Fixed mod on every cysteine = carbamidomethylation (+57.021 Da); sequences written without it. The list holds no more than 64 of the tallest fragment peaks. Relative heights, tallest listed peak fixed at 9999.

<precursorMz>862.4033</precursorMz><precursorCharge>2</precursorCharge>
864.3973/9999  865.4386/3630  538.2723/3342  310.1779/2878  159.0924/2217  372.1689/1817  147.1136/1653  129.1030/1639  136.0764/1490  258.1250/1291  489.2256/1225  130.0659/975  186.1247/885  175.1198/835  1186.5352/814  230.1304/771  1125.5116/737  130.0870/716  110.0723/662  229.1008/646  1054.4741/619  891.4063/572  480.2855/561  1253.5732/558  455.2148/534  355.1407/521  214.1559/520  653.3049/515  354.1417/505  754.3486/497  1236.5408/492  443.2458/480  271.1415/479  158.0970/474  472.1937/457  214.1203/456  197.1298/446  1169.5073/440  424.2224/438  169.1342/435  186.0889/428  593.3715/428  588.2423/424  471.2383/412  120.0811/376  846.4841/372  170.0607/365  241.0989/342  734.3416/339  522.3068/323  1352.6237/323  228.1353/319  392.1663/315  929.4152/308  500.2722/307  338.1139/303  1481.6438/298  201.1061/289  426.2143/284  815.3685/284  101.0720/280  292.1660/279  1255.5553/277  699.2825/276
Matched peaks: 101.0720 (Q immonium); 110.0723 (H immonium); 129.1030 (y1-H2O); 130.0870 (y1-NH3); 136.0764 (Y immonium); 147.1136 (y1); 159.0924 (W immonium); 186.0889 (internal-AN); 186.1247 (internal-NV-CO); 201.1061 (internal-PM-CO); 214.1203 (internal-NV); 228.1353 (internal-VQ); 229.1008 (internal-PM); 230.1304 (a2); 258.1250 (b2); 292.1660 (y2-H2O); 310.1779 (y2); 354.1417 (internal-HTD); 355.1407 (b3-NH3); 372.1689 (b3); 392.1663 (internal-PMY); 443.2458 (a4); 471.2383 (b4); 538.2723 (y4); 653.3049 (y5); 754.3486 (y6); 891.4063 (y7); 1054.4741 (y8); 1125.5116 (y9); 1169.5073 (b10-NH3); 1186.5352 (b10); 1236.5408 (y10-NH3); 1253.5732 (y10)
Putative peptide: WANVQAYHTDPMYK
Estimated confidence: 0.99
Not ruled out: none in contention
Theoretical neutral mass: 1722.7824 Da; Precursor mass error: +5.6 ppm; Intensity explained: 53%; Bonds covered: 11 of 13; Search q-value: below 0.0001; From protein: Mitochondrial 54S ribosomal protein YmL47 (CAALFM_C201030WA, A0A1D8PG94); Position in protein: 195-208; Neutral mass: 1722.792 Da; Order not shown by the fragments: W1-A2, P11-M12

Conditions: The biological source of the sample is Candida albicans. Conditions of this sample: material: isolated mitochondria; extract: FASP trypsin digest. Proteolysis was carried out with trypsin. Instrument used: LTQ Orbitrap Elite. Fragmentation used: HCD.